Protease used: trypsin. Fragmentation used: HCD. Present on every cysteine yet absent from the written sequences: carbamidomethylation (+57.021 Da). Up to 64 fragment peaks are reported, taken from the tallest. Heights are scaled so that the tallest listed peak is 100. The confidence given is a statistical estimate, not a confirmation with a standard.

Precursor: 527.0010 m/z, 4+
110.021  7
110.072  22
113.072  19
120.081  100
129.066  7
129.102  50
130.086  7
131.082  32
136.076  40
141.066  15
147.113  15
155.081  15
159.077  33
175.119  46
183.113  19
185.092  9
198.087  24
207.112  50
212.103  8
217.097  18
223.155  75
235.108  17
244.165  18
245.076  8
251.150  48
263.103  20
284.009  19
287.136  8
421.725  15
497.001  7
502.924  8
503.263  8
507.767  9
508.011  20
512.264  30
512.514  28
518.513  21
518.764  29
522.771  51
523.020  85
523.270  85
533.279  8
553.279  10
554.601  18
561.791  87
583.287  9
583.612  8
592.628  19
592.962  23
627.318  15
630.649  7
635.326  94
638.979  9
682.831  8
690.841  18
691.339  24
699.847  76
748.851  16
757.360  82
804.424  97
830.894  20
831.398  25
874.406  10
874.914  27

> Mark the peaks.
175.119 -> y1 +R; 533.279 -> y8²⁺; 561.791 -> y9²⁺ +G; 635.326 -> y10²⁺ +F; 699.847 -> y11²⁺ +E; 757.360 -> y12²⁺ +D; 830.894 -> y13²⁺ +F; 874.406 -> y14²⁺ +S; 159.077 -> b2 +GT; 287.136 -> b4 +GA; 553.279 -> y9-NH3²⁺; 690.841 -> y11-H2O²⁺; 691.339 -> y11-NH3²⁺; 748.851 -> y12-NH3²⁺; 141.066 -> b2-H2O; 198.087 -> b3-H2O; 131.082 -> a2; 129.066 -> internal GA; 207.112 -> internal SF-CO; 217.097 -> internal SF-H2O; 235.108 -> internal SF; 245.076 -> internal DE; 263.103 -> internal FD; 120.081 -> imm F; 136.076 -> imm Y; 831.398 -> y13²⁺ M+1

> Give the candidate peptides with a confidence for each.
GTGAASFDEFGNSKYQNRR (0.99)

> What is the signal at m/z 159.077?
At m/z 159.077: b2, corresponding to the first 2 residues (GT), charge 1+.

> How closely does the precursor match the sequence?
The deviation from the calculated m/z of 527.0003 is +1.3 ppm.

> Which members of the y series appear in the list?
y1, y8, y9, y10, y11, y12, y13 and y14.